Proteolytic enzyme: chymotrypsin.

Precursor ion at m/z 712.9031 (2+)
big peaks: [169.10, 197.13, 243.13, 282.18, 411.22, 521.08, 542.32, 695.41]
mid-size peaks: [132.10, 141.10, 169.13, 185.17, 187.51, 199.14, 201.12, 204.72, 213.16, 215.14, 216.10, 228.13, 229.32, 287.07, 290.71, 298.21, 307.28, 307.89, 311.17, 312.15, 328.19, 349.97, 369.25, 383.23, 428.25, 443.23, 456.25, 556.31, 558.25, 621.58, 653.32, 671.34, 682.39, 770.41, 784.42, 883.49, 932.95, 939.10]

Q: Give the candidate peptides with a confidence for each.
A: ISQVQDIVPALEL, 0.99

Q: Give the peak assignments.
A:
m/z 132.10: y1
m/z 542.32: y5
m/z 201.12: b2
m/z 428.25: b4
m/z 556.31: b5
m/z 671.34: b6
m/z 784.42: b7
m/z 883.49: b8
m/z 243.13: y2-H2O
m/z 311.17: b3-H2O
m/z 312.15: b3-NH3
m/z 411.22: b4-NH3
m/z 653.32: b6-H2O
m/z 282.18: internal PAL
m/z 328.19: internal DIV
m/z 443.23: internal SQVQ
m/z 456.25: internal VQDI

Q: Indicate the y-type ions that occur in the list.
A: y1 and y5.

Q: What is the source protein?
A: Chaperonin homolog Hsp-60, mitochondrial (hsp-60, P50140), residues 242 to 254; it is shared, with other genes numbering 1.